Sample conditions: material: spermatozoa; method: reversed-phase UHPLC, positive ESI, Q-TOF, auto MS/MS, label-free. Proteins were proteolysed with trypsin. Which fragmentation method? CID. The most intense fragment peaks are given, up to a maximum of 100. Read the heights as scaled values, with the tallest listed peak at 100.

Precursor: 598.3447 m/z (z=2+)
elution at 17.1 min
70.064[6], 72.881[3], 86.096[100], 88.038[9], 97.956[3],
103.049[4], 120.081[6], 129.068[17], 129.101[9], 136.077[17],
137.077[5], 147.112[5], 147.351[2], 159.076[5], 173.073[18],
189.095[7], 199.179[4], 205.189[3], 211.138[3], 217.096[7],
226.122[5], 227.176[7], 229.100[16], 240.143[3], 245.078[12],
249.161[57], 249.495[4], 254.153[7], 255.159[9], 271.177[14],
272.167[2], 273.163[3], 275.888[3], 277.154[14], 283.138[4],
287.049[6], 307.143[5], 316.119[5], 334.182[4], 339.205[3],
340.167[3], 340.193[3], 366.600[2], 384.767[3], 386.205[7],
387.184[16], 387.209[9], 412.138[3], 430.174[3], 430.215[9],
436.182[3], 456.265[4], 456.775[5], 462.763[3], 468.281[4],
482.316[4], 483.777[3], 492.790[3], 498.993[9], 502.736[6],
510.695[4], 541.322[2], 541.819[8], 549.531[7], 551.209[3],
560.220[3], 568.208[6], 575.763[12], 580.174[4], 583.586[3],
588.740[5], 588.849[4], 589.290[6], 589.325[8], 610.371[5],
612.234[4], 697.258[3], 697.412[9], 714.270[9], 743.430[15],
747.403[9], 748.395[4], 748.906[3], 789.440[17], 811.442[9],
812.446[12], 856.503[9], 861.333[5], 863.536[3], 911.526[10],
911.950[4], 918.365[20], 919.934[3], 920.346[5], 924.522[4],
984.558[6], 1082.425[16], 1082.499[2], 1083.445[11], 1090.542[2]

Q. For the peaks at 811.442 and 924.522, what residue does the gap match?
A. Between the peaks lies a gap of 113.080, matching leucine or isoleucine (L/I), for which the residue mass is 113.084.

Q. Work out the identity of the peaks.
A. y2 +PR 272.17 | y4 +PL 482.32 | y5 +Q 610.37 | y6 +S 697.41 | y8(2+) +IN 462.76 | b2 +AS 159.08 | b8 811.44 | b9 +L 924.52 | y6-H2O(2+) 340.19 | b3-H2O 254.15 | immonium P 70.06 | immonium L/I 86.10

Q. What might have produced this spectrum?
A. ASLINSQPLPR - firm

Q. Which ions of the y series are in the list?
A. y2, y4, y5, y6 and y8.

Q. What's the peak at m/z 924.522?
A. The signal at m/z 924.522 corresponds to b9, namely the first 9 residues (ASLINSQPL), charge 1+.

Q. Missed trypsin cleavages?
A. Missed cleavages: none.